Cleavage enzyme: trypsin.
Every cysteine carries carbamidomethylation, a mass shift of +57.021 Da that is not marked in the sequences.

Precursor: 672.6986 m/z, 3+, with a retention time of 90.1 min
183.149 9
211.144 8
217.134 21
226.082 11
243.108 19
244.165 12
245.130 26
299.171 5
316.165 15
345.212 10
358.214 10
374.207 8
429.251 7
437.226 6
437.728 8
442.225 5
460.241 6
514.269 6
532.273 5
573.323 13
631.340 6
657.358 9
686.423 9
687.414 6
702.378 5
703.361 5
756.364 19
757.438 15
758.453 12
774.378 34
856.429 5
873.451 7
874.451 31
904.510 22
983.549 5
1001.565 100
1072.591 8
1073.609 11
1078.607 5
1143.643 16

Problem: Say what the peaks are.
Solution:
y2 244.165
y3 345.212
y4 460.241
y5 573.323
y7 757.438
y8 904.510
y9 1001.565
y10 1072.591
y11 1143.643
b2 243.108
b7 774.378
b8 873.451
y4-H2O 442.225
y9-H2O 983.549
b2-NH3 226.082
b7-H2O 756.364
b8-NH3 856.429
int(PI-CO) 183.149
int(PI) 211.144
int(PF-CO) 217.134
int(PF) 245.130
int(APF) 316.165
int(PIY) 374.207
int(PFAL) 429.251
int(PIYSA) 532.273
int(PIYSAV) 631.340
int(PFALLD) 657.358

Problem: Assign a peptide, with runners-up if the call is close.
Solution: NQPIYSAVAAPFALLDTPK
Assignment confidence: very strong
Other possibilities: none